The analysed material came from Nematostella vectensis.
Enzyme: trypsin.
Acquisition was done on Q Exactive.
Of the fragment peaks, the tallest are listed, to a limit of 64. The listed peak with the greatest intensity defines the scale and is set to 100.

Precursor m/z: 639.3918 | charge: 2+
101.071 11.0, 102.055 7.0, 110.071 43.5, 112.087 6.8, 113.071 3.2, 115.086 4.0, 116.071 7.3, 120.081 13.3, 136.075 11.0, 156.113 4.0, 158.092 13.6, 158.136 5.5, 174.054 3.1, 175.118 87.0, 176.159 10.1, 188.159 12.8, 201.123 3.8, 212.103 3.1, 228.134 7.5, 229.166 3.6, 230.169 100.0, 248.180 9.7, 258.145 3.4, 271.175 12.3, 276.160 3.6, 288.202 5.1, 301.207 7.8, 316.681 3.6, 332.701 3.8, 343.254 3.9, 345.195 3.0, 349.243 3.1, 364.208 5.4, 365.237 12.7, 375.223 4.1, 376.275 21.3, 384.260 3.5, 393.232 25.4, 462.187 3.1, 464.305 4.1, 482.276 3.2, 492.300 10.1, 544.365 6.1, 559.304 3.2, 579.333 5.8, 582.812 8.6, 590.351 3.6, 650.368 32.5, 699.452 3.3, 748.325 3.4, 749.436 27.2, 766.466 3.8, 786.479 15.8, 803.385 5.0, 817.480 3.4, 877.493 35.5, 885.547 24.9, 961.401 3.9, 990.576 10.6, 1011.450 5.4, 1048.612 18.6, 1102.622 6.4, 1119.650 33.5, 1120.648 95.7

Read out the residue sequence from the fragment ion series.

Precursor m/z = 639.3918, charge = 2+, neutral mass = 1276.769 Da.

y ladder (C-terminus first), start = water + proton (19.018):
y1 175.118: +156.100 = R
y2 288.202: +113.084 = L/I
y? 699.452: +411.250 = unidentified residues
y? 786.479: +87.027 = S
y? 885.547: +99.068 = V
Intact peptide (MH+) less the final y ion: 392.23 = Y with the terminal +229.16

Reading the b ions from the N-terminus, with a proton (1.007) as the start:
b1 393.232: +392.225 = Y with the terminal +229.16
b2 492.300: +99.068 = V
b3 579.333: +87.033 = S
b4 650.368: +71.035 = A
b5 749.436: +99.068 = V
b6 877.493: +128.057 = Q
b7 990.576: +113.083 = L/I
Mass difference, last b ion to MH+ minus H2O: 269.19 = a gap that fits L/I + R (order open)

The spectrum matches (tmt)-YVSAVQLLR, whose calculated mass is 1276.771 Da. The ladders do not distinguish L from I.

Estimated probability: 99%
Explained peaks:
y1	175.118
y2	288.202
y6	699.452
y7	786.479
y8	885.547
b1	393.232
b2	492.300
b3	579.333
b4	650.368
b5	749.436
b6	877.493
b7	990.576
y1-NH3	158.092
y2-NH3	271.175
y3-NH3	384.260
a1	365.237
a2	464.305
internal VSA	258.145
imm(Q)	101.071
imm(R-NH3)	112.087
imm(Y)	136.075
intact tag	230.169